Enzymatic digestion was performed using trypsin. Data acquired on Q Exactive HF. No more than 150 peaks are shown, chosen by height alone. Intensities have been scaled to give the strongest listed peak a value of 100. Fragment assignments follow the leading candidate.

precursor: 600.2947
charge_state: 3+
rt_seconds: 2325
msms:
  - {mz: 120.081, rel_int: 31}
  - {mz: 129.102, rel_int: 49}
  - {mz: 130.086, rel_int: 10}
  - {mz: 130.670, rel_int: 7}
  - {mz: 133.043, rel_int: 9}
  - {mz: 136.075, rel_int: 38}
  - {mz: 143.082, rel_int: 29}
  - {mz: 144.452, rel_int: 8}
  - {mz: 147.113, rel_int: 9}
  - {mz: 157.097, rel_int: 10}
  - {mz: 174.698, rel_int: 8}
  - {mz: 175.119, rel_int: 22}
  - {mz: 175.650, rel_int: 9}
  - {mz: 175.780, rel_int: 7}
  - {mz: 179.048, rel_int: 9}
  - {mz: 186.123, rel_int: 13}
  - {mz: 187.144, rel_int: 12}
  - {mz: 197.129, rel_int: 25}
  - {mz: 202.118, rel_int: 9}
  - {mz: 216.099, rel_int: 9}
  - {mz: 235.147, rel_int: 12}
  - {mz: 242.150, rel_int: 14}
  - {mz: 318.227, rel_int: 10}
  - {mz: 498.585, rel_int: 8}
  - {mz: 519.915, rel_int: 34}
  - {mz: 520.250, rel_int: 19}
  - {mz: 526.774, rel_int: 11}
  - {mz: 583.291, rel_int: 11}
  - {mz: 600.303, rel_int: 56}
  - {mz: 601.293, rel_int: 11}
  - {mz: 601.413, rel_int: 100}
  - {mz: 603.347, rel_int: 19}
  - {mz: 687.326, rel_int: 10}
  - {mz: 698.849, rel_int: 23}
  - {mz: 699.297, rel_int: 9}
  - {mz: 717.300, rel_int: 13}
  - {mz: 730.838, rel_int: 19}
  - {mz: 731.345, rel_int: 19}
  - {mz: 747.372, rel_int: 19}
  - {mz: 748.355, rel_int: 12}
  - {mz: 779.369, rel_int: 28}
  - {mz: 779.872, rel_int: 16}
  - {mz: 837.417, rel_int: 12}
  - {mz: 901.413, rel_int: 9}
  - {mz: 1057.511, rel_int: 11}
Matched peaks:
ion	m/z
y1 +R	175.12
y6	748.36
y7 +H[+15.9949]	901.41
y9 +GV	1057.51
y13^2	687.33
y14^2 +S	730.84
y15^2 +P	779.37
y15^3	519.92
b2 +AA	143.08
b3 +V	242.15
b16^2	747.37
y6-17	731.35
int(SGA)	216.10
y15^3 iso1	520.25
y15^2 iso1	779.87
Match: AAVPSGASTGVH[+15.9949]EALEMR
Probability correct: 55%
Next best: AAVPSGASTGVHEALEM[+15.9949]R (prob. 35%)
The doubt is over which residue is modified.